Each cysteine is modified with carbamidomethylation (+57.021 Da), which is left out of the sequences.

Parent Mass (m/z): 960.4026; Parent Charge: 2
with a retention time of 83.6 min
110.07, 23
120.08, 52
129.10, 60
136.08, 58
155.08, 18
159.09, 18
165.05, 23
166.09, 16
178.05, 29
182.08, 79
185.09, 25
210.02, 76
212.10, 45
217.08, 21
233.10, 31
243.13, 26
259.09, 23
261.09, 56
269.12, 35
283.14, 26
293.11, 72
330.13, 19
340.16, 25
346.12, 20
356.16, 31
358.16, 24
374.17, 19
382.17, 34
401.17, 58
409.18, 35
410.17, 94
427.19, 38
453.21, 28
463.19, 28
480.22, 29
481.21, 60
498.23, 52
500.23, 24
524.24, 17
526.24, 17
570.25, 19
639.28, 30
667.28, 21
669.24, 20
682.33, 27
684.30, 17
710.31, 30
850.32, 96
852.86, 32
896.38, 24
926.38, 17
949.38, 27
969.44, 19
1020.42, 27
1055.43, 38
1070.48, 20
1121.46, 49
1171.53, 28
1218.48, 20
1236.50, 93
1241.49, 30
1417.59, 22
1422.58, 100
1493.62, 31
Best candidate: ASGPNAWDTAVHDASEEY 0.99
Modifications: none; Theoretical neutral mass: 1918.7969 Da; Share of listed intensity explained: 57%; Backbone bonds with an ion: 9 of 17; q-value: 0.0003
Annotation:
110.07,immonium H
136.08,immonium Y
155.08,int. GP
159.09,immonium W
182.08,y1
212.10,int. PN
217.08,int. DT
259.09,int. EE
269.12,int. GPN
283.14,int. PNA
293.11,y2-H2O
340.16,int. GPNA
346.12,int. SEE
409.18,b5-H2O
410.17,b5-NH3
427.19,b5
480.22,b6-H2O
481.21,b6-NH3
498.23,b6
667.28,b7-NH3
684.30,b7
850.32,y7
852.86,y15 2+
949.38,y8
1020.42,y9
1070.48,b11
1121.46,y10
1218.48,y11-H2O
1236.50,y11
1422.58,y12
1493.62,y13

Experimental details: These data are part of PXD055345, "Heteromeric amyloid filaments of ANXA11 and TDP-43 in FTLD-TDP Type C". Source species: Homo sapiens. Sample conditions: material: prefrontal cortex, sarkosyl-insoluble filament extract; clinical group: FTLD-TDP type C; extract: sarkosyl-insoluble, chymotrypsin digest; fraction: 1. Proteins were digested with chymotrypsin. The fragmentation method was HCD, and the measurements were made on Q Exactive Plus.